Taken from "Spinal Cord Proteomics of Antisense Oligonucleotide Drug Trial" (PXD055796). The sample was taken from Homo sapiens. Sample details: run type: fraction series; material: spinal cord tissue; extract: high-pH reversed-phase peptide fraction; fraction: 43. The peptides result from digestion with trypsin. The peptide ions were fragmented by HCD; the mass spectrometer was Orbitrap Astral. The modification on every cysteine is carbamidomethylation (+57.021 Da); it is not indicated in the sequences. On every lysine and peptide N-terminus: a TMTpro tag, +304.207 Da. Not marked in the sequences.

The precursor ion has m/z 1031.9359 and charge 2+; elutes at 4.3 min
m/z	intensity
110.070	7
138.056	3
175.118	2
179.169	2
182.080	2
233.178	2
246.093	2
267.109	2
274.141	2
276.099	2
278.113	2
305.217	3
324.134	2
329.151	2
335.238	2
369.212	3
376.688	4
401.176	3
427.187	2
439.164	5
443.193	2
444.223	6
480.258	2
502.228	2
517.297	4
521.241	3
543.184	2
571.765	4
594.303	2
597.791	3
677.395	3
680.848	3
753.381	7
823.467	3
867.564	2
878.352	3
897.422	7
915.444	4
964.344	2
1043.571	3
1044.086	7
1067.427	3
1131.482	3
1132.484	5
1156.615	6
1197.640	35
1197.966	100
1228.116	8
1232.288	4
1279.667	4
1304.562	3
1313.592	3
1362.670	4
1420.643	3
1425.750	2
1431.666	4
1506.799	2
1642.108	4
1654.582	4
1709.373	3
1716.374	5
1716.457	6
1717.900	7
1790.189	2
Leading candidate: SDSGTYGCTATSNMGSY
Confidence: 85%
Alternative assignments: anything else, probability 15%
Formula: C77[13C]7H128N20[15N]2O34S2 | Precursor mass error: -0.4 ppm | Cleavages seen: 4 of 16 | Protein: Cell adhesion molecule 3 (CADM3, Q8N126) | Position in protein: 292-308 | Protein's organism: Homo sapiens | Specificity: one end was not made by the enzyme
Fragment ions: y1 (182.08); b3 (594.30); b8 (1132.48); b10 (1304.56); y4-H2O (439.16); y16-NH3 (1654.58); b6-H2O (897.42)